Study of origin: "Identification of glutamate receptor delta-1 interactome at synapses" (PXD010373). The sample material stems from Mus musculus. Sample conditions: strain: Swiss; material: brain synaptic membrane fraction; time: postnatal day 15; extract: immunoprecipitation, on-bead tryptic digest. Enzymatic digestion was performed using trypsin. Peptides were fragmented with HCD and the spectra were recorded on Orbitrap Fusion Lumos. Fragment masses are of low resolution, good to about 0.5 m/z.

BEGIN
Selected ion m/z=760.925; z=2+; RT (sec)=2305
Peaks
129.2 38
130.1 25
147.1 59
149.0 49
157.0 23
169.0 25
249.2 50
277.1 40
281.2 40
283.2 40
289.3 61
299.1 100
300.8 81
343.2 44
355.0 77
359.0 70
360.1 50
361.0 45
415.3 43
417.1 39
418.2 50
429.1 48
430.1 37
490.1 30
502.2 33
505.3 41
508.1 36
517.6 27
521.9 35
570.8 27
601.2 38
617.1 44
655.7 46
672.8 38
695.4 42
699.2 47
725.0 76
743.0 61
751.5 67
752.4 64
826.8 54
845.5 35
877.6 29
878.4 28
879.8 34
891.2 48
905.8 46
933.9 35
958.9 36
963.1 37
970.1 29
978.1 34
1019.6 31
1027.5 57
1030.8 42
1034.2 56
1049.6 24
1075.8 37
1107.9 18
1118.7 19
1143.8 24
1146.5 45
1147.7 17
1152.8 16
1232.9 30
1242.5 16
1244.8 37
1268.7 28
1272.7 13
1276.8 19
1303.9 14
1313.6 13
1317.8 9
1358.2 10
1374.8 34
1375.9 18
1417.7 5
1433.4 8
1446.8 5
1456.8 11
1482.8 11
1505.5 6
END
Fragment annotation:
ion	m/z
y1+ +K	147.1
y3+ +AA	289.3
y5+ +ID	517.6
y10+	1030.8
y11+ +I	1143.8
y12+ +T	1244.8
b2+ +YI	277.1
b8+	905.8
b11+ +VID	1232.9
b12+ +A	1303.9
b13+ +A	1374.8
y1-H2O+	129.2
a2+	249.2
a8+	877.6
b13+ isotope	1375.9
Candidate: YITISGNRVIDAAK (confidence 0.99)
Mods: none
Chemical formula: C67H113N19O21
Theoretical neutral mass: 1519.8358 Da
Share of listed intensity explained: 18%
Cleavages seen: 8 of 13
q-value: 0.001
From protein: Dystonin (Dst, Q91ZU6)
Organism: Mus musculus
Precursor neutral mass: 1519.835 Da
Stretches of unproven order: Y1-I2, S5-R8, I10-D11